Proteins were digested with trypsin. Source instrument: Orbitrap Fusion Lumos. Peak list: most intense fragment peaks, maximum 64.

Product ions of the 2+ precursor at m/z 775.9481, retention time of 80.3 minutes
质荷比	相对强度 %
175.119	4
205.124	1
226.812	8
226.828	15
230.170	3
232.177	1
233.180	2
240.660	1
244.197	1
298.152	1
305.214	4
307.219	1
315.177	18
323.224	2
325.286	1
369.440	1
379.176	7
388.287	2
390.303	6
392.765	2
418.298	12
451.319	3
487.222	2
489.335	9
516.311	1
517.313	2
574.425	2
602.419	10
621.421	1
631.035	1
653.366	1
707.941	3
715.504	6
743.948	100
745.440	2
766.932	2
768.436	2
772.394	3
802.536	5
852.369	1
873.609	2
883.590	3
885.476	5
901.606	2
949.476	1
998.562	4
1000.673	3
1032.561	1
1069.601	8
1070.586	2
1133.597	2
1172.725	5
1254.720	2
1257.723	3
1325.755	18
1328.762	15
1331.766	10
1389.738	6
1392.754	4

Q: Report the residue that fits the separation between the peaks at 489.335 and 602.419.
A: The two peaks differ by 113.084; this matches leucine or isoleucine (L/I), residue mass 113.084.

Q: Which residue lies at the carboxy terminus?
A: Residue: arginine (R).

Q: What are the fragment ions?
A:
y_1 175.12
y_3 379.18
y_9 949.48
y_11 1133.60
b_1 418.30
b_2 489.34
b_3 602.42
b_4 715.50
b_5 802.54
b_6 901.61
b_7 1000.67
b_9 1172.73
y_3-64 315.18
y_5-64 487.22
y_8-64 772.39
y_9-64 885.48
y_10-64 998.56
y_11-64 1069.60
b_6-18 883.59
a_1 390.30
a_3 574.43
a_6 873.61
precursor-64^2 743.95
tag ion 305.21

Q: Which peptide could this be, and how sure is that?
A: (+304.21)-LAIISVVGDGM(+15.99)R
Conf.: 99%

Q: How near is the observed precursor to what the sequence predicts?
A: The calculated value is m/z 775.9484, and the resulting error is -0.4 ppm.

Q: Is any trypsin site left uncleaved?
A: It has none.

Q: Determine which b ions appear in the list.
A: b1, b2, b3, b4, b5, b6, b7 and b9.